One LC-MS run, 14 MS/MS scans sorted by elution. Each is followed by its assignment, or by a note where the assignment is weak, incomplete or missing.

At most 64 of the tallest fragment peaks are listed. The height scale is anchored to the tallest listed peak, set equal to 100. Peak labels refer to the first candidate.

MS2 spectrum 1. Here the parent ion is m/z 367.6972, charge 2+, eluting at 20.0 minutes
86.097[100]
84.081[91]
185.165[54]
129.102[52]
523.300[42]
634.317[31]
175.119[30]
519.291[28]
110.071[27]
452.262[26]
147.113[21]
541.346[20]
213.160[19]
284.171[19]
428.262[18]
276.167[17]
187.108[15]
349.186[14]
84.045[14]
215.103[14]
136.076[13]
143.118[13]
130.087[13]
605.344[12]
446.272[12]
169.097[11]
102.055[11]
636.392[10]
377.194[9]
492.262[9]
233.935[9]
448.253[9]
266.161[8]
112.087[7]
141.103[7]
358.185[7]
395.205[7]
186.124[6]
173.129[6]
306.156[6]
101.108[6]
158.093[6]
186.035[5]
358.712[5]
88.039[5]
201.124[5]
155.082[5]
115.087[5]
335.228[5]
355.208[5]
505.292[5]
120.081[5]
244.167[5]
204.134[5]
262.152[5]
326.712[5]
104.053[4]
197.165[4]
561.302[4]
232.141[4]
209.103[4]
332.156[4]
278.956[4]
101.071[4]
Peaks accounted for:
88.039,imm. D
112.087,imm. R-NH3
158.093,y1-NH3
175.119,y1
187.108,a2
215.103,b2
262.152,y2
332.156,y3-NH3
349.186,y3
448.253,y4
519.291,y5
634.317,y6
Shortlist: {"VDAVSSR isolated at M+1": "firm"}
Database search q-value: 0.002

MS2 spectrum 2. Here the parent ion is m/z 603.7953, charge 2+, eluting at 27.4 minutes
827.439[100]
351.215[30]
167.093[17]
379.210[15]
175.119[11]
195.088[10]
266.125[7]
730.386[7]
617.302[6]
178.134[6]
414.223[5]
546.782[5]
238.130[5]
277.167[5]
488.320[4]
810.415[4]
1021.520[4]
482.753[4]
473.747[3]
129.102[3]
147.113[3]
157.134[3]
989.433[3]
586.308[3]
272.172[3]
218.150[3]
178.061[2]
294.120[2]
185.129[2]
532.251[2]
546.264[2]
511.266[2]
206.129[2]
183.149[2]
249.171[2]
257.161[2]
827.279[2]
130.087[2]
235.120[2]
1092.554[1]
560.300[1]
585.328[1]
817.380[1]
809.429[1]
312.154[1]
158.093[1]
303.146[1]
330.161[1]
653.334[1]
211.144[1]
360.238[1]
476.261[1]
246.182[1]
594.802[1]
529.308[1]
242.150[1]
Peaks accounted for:
129.102,y1-H2O
130.087,y1-NH3
147.113,y1
218.150,y2
303.146,b2-NH3
532.251,b4
817.380,b7
989.433,b9
Shortlist: {"YRPDAVN[+0.9840]GDAK": "tentative"}

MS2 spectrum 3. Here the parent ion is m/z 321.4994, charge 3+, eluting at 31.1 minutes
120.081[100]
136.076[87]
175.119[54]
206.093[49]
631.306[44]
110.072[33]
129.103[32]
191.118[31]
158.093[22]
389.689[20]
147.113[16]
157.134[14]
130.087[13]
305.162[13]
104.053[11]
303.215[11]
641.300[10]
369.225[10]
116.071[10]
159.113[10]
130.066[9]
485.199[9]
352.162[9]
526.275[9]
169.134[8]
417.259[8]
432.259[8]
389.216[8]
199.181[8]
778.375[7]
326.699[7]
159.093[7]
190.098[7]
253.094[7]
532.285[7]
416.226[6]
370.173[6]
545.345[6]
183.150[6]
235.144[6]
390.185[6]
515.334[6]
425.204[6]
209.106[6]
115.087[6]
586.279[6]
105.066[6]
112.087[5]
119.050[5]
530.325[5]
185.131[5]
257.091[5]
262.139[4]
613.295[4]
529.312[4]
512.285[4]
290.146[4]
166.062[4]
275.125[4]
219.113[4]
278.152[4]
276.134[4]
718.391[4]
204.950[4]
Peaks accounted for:
110.072,imm. H
112.087,imm. R-NH3
157.134,a2
158.093,y1-NH3
175.119,y1
185.131,b2
219.113,b4(2+)
290.146,y2
352.162,internal-DHV
389.216,y3
389.689,y6(2+)
425.204,y7(2+)
526.275,y4
641.300,y5
778.375,y6
Shortlist: {"LAHDHVDR": "firm"}
Precursor error: +3.5 ppm | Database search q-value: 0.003

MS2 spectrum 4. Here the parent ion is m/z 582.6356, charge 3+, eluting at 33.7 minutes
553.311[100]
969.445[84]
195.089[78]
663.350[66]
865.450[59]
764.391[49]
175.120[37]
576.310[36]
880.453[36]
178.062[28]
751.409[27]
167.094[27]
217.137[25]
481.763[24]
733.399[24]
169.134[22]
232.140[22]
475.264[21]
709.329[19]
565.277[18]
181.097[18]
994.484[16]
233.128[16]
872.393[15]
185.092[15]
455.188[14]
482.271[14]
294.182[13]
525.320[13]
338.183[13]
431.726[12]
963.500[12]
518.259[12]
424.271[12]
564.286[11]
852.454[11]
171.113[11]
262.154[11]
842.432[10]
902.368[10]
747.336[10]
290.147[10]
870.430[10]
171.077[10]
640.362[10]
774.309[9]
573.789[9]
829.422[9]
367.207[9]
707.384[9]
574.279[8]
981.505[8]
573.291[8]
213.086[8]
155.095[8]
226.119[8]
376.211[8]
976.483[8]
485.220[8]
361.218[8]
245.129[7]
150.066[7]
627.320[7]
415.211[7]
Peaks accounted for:
171.113,internal-VA
175.120,y1
245.129,y2-NH3
262.154,y2
361.218,y3
367.207,b7-H2O(2+)
376.211,b7(2+)
424.271,b4
431.726,b8-H2O(2+)
475.264,y4
525.320,a5
553.311,b5
576.310,y5
663.350,y6
733.399,b7-H2O
751.409,b7
764.391,y7
865.450,y8
880.453,b8
963.500,b9-H2O
976.483,y9-H2O
981.505,b9
994.484,y9
Shortlist: {"RPVAEPTETTSTNVSR isolated at M+1": "firm"}
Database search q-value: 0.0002

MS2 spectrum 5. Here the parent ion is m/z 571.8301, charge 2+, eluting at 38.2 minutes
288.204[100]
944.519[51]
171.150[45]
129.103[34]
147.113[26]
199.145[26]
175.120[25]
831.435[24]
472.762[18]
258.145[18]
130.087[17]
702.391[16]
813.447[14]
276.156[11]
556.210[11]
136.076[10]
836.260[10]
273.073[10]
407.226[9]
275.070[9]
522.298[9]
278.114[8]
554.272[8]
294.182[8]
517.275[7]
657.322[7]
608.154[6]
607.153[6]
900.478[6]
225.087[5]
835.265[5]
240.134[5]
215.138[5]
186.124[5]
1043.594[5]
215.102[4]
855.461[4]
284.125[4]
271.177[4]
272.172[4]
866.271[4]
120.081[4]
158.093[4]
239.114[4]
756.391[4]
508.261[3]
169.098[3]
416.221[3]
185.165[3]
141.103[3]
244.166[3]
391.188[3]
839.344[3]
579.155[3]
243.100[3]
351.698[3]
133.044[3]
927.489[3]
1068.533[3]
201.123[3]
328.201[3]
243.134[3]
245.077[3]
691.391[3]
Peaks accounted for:
158.093,y1-NH3
171.150,a2
175.120,y1
199.145,b2
215.138,internal-LE-CO
243.134,internal-LE
271.177,y2-NH3
288.204,y2
351.698,y5(2+)
416.221,y6(2+)
472.762,y7(2+)
517.275,y4
522.298,y8(2+)
702.391,y5
831.435,y6
855.461,b7
927.489,y7-NH3
944.519,y7
1043.594,y8
Shortlist: {"VVLEK[+57.0215]NDLR": "fair"}

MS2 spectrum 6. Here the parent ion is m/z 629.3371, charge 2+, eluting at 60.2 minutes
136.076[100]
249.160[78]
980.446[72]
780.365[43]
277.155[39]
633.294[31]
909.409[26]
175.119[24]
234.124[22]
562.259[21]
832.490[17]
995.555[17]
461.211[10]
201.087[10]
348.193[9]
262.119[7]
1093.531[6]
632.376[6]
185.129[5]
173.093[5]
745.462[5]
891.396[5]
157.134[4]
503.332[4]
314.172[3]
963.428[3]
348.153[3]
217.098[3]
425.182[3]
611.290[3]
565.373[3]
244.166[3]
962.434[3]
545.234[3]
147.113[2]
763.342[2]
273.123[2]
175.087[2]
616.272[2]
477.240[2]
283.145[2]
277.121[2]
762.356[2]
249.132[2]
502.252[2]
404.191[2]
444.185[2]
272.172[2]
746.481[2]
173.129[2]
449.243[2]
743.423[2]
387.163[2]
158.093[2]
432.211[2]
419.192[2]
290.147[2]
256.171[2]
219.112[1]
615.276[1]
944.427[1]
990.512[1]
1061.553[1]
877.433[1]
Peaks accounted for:
136.076,imm. Y
158.093,y1-NH3
175.119,y1
234.124,a2
262.119,b2
425.182,b3
503.332,y4
632.376,y5
745.462,y6
832.490,y7
995.555,y8
Shortlist: {"NFYSIESIKR isolated at M+1": "firm"}
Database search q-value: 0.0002

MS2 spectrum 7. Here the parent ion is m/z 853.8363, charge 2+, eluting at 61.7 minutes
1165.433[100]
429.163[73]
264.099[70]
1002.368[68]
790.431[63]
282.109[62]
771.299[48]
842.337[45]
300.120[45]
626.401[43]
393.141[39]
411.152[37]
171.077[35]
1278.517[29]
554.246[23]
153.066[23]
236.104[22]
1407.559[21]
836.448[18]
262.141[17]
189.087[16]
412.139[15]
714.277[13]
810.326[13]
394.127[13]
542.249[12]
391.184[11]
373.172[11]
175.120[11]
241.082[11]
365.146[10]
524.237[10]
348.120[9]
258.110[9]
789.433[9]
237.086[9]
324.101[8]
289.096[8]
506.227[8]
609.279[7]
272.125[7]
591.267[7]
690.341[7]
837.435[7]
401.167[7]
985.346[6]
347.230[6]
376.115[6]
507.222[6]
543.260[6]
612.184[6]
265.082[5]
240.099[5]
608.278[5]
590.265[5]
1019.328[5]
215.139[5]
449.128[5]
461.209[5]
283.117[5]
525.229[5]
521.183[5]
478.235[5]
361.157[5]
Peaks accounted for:
240.099,internal-QE-H2O
258.110,internal-QE
262.141,y2
272.125,a2
282.109,b2-H2O
289.096,internal-C[+57.0215]AG
300.120,b2
324.101,internal-YC[+57.0215]
373.172,y3-H2O
391.184,y3
401.167,a3
411.152,b3-H2O
412.139,b3-NH3
429.163,b3
449.128,internal-C[+57.0215]AGC[+57.0215]
524.237,b4-H2O
542.249,b4
554.246,y4
714.277,y5
771.299,y6
842.337,y7
985.346,y8-NH3
1002.368,y8
1165.433,y9
1278.517,y10
1407.559,y11
Shortlist: {"[+42.0106]-EQEIYC[+57.0215]AGC[+57.0215]YEDK": "fair"}

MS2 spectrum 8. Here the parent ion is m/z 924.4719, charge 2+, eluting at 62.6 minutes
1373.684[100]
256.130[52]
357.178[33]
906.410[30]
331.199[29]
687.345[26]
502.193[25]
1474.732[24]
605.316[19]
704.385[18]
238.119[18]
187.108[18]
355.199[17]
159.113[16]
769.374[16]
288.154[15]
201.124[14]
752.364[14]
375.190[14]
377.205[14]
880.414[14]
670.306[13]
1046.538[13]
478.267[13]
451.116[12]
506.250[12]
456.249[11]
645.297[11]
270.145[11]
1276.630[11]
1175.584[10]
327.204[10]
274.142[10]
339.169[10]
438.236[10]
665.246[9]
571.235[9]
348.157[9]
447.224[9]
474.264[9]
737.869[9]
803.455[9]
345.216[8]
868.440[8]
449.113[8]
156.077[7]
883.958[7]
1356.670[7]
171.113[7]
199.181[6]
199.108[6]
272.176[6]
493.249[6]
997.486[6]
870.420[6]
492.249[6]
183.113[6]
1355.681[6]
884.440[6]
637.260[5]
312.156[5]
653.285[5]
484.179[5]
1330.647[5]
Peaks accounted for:
159.113,a2
171.113,internal-TP-CO
183.113,internal-VT-H2O
187.108,b2
199.108,internal-TP
201.124,internal-VT
256.130,b3-H2O
270.145,internal-SVT-H2O
274.142,b3
288.154,internal-SVT
355.199,b4-H2O
375.190,internal-SSVT
377.205,y3
456.249,b5-H2O
506.250,y4
571.235,internal-PTENE
605.316,y5
670.306,internal-PTENEV
687.345,y12(2+)
704.385,y6
737.869,y13(2+)
803.455,y7
1046.538,y9
1175.584,y10
1276.630,y11
1355.681,y12-H2O
1356.670,y12-NH3
1373.684,y12
1474.732,y13
Shortlist: {"VSSVTPTENEVVVETEK isolated at M+1": "firm"}
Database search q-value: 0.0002

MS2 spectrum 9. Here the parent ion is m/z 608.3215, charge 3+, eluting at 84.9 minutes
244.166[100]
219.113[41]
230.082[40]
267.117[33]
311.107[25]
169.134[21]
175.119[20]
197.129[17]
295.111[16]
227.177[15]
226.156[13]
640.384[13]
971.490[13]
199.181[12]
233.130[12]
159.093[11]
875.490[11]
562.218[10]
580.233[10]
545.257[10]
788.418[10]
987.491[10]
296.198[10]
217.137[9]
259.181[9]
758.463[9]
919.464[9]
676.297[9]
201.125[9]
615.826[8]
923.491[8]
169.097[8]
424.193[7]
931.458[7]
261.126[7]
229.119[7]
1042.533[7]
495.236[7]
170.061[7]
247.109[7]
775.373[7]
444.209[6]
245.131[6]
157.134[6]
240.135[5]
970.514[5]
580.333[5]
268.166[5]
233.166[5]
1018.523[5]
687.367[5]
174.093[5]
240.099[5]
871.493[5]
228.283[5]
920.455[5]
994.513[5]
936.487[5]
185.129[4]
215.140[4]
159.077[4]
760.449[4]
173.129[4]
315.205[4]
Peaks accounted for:
226.156,y2-H2O
244.166,y2
247.109,b2-CH4SO
268.166,internal-APV
296.198,internal-PVV
311.107,b2
424.193,b3
444.209,internal-AEKD
687.367,y6
788.418,y7
919.464,y8
1018.523,y9
Shortlist: {"YM[+15.9949]ILAPVVMTAEKDPK isolated at M+1": "fair", "YMILAP[+15.9949]VVMTAEKDPK isolated at M+1": "speculative"}

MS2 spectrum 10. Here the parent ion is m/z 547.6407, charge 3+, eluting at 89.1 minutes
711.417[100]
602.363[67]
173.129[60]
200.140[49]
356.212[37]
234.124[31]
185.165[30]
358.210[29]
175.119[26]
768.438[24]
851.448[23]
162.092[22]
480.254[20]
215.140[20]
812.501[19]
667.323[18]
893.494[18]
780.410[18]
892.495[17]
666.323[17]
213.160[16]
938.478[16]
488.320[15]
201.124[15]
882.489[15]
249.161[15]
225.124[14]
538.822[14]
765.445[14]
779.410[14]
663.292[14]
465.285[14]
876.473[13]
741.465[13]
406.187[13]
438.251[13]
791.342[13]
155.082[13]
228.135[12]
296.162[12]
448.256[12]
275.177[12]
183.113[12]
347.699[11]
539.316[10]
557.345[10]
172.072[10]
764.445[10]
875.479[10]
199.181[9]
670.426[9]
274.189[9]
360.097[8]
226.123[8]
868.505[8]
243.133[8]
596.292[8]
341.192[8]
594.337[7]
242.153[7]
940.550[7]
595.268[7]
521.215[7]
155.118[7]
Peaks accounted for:
200.140,a2
228.135,b2
358.210,y4
557.345,y6
670.426,y7
741.465,y8
812.501,y9
Shortlist: {"NLETELQAALAKPGGK isolated at M+1": "good"}
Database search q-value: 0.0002

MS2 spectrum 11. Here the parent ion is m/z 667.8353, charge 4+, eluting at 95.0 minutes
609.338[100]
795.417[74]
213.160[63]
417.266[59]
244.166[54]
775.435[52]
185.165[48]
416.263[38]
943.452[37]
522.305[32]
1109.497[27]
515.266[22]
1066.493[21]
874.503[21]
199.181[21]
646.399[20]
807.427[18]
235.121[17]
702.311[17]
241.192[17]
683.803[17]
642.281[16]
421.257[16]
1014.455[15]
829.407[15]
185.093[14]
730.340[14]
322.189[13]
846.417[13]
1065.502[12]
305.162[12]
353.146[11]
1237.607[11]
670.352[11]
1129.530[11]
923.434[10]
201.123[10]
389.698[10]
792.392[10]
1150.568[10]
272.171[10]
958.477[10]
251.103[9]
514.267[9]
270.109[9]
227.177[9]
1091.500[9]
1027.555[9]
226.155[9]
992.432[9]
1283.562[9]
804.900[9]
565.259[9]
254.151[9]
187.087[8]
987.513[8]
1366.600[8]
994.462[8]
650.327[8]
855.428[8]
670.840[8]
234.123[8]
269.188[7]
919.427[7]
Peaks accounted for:
185.165,a2
213.160,b2
270.109,internal-PGD
305.162,y2-NH3
322.189,y2
389.698,y6-NH3(2+)
421.257,y3
522.305,y4
609.338,y5
670.352,b12(2+)
702.311,internal-PHSGWH
795.417,y6
804.900,b15(2+)
846.417,b16-H2O(2+)
855.428,b16(2+)
958.477,y7
1027.555,b9
Shortlist: {"VIIPHSGWHPTNPGDTYWSTVFR isolated at M+1": "good"}
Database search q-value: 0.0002

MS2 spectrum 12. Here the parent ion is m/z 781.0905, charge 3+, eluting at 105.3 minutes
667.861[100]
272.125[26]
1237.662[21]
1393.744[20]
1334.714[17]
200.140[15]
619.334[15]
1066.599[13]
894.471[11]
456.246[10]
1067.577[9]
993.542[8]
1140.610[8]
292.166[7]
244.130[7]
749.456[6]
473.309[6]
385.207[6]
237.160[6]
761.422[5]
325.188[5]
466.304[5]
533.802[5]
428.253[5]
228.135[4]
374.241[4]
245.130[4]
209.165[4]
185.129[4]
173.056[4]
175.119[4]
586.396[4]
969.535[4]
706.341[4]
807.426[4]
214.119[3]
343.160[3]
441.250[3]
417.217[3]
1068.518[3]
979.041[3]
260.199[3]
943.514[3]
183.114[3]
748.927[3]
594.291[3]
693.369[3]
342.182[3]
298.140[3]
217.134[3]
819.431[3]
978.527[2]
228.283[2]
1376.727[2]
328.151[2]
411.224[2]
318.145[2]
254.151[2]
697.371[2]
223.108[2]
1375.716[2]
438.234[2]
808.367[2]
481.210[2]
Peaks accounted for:
173.056,b2
237.160,y4(2+)
244.130,a3
260.199,y2
272.125,b3
318.145,internal-PGY
328.151,internal-PTE
374.241,y3
385.207,b4
428.253,a5
438.234,b5-H2O
456.246,b5
473.309,y4
481.210,internal-PGYY
533.802,y9(2+)
586.396,y5
594.291,internal-PGYYI
697.371,y12(2+)
749.456,y6
761.422,y13(2+)
819.431,b8
969.535,y8
978.527,y17(2+)
1066.599,y9
1375.716,y12-H2O
1376.727,y12-NH3
1393.744,y12
Shortlist: {"DGVLAISYKPTEPGYYIVNLK isolated at M+1": "firm"}
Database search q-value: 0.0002

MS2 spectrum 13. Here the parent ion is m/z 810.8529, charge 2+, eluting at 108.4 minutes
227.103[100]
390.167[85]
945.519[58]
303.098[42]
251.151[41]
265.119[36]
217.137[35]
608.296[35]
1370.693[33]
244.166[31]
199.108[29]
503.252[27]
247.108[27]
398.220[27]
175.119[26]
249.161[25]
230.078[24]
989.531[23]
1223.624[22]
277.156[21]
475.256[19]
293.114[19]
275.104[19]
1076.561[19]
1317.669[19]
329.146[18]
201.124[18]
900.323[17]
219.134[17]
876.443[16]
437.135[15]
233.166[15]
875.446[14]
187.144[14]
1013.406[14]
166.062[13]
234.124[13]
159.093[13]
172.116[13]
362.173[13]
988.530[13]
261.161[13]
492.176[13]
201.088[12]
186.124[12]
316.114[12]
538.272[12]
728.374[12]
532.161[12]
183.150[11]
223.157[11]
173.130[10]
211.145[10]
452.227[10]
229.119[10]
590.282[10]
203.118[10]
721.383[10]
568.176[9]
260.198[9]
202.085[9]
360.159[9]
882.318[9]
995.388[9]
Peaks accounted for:
201.124,y2-H2O
219.134,y2
437.135,b4
568.176,b5
590.282,y5-H2O
608.296,y5
721.383,y6
882.318,b8-H2O
900.323,b8
995.388,b9-H2O
1013.406,b9
Shortlist: {"SSM[+15.9949]DMQGFIPEYLS": "good"}
Precursor error: +4.0 ppm | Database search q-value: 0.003

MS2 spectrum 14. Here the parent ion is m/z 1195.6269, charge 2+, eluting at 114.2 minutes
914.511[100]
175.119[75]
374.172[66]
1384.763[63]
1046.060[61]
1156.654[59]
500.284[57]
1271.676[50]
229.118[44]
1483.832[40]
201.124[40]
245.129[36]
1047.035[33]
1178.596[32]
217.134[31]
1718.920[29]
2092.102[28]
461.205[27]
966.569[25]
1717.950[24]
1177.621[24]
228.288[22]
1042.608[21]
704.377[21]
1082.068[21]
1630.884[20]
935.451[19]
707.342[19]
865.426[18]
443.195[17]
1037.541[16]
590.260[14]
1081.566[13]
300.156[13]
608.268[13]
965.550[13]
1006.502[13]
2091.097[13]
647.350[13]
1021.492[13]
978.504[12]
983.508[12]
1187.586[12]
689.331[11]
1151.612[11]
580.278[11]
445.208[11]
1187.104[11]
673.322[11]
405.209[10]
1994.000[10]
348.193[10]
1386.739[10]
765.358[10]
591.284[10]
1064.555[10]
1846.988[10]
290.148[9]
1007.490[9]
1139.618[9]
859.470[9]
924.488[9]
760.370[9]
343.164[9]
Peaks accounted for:
175.119,y1
201.124,a2
217.134,internal-PF-CO
229.118,b2
245.129,internal-PF
290.148,y2
300.156,b3
343.164,internal-LDN
374.172,internal-PFE
445.208,internal-APFE
461.205,internal-PFES
500.284,y4
647.350,y5
673.322,b6
704.377,y6
707.342,internal-PFESFV
859.470,y15(2+)
914.511,y8
1006.502,b9
1037.541,y18-NH3(2+)
1042.608,y9
1046.060,y18(2+)
1081.566,y19(2+)
1082.068,y19(2+)+i
1139.618,y10-NH3
1156.654,y10
1187.104,precursor-NH3(2+)
1271.676,y11
1384.763,y12
1483.832,y13
1630.884,y14
1717.950,y15
1846.988,y16
2091.097,y18
2092.102,y18+i
Shortlist: {"DLAPFESFVLDNKPLGFPLDR": "firm"}
Precursor error: +3.1 ppm | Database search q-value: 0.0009

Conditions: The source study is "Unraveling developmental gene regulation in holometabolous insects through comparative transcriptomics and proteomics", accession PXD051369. organism=Bombyx mori. Conditions of this sample: material: whole animal; time: pupa, day 3 post-pupation; stage: pupa. The protein sample was treated with trypsin for digestion. The measurements used Orbitrap Exploris 480 as the mass spectrometer and HCD for fragmentation.